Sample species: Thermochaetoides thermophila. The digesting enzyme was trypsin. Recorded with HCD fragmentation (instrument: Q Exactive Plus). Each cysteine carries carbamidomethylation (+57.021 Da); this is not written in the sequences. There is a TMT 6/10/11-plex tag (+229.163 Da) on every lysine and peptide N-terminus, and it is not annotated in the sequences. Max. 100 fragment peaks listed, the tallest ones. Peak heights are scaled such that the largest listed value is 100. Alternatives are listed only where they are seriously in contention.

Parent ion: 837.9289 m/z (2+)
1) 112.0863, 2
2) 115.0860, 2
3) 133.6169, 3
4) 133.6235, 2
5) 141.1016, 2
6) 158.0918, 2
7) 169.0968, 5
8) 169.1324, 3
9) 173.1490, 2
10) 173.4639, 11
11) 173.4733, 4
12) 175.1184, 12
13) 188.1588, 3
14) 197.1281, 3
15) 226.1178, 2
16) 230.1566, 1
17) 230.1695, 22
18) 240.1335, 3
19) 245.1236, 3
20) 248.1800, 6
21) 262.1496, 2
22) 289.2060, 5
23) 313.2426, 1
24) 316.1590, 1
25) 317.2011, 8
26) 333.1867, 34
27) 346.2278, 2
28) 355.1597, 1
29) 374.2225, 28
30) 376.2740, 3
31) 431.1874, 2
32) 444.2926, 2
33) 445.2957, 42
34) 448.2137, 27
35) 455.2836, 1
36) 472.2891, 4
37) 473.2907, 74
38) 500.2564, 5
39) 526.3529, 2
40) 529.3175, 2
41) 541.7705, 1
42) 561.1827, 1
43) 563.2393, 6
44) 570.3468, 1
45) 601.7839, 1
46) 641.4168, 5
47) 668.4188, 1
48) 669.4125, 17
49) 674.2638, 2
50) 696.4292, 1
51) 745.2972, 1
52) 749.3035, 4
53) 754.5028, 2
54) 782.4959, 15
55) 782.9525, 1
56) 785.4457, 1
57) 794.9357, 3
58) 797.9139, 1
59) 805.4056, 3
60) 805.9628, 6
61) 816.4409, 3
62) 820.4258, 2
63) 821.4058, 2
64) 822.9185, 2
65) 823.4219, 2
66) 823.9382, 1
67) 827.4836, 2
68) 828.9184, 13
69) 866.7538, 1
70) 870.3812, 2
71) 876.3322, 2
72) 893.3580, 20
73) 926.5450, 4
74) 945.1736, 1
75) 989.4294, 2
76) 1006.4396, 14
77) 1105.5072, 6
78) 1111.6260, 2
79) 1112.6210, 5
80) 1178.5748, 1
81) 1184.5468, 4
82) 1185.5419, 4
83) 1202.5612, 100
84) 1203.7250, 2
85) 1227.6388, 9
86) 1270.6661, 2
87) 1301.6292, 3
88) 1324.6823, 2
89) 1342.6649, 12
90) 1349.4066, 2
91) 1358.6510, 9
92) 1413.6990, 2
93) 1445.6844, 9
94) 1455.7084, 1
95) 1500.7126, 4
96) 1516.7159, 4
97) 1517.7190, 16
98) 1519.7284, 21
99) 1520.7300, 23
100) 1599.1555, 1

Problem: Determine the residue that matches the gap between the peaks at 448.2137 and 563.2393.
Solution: For a gap of 115.0256, the match is aspartate (D), with residue mass 115.0269.

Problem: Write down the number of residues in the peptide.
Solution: The peptide is 15 residues long.

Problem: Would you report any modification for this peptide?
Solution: None to report.

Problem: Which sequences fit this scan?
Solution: SGVPVLGSGEDDASR (confident)

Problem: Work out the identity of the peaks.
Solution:
112.0863 imm. R-NH3
158.0918 y1-NH3
169.1324 internal VP-CO
175.1184 y1
197.1281 internal VP
230.1695 whole tag
245.1236 y2-NH3
262.1496 y2
289.2060 a1
316.1590 y3-NH3
317.2011 b1
333.1867 y3
346.2278 a2
374.2225 b2
431.1874 y4-NH3
445.2957 a3
448.2137 y4
455.2836 b3-H2O
473.2907 b3
563.2393 y5
570.3468 b4
601.7839 y12++
641.4168 a5
669.4125 b5
749.3035 y7
754.5028 a6
782.4959 b6
828.9184 p-H2O++
876.3322 y9-NH3
893.3580 y9
926.5450 b8
1006.4396 y10
1105.5072 y11
1112.6210 b10
1184.5468 y12-H2O
1185.5419 y12-NH3
1202.5612 y12
1227.6388 b11
1301.6292 y13
1342.6649 b12
1358.6510 y14
1413.6990 b13

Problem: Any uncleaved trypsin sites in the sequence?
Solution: No.

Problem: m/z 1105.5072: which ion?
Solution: Peak at m/z 1105.5072, assigned y11: the last 11 residues (VLGSGEDDASR), charge 1+.

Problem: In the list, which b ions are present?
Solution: b1, b2, b3, b4, b5, b6, b8, b10, b11, b12 and b13.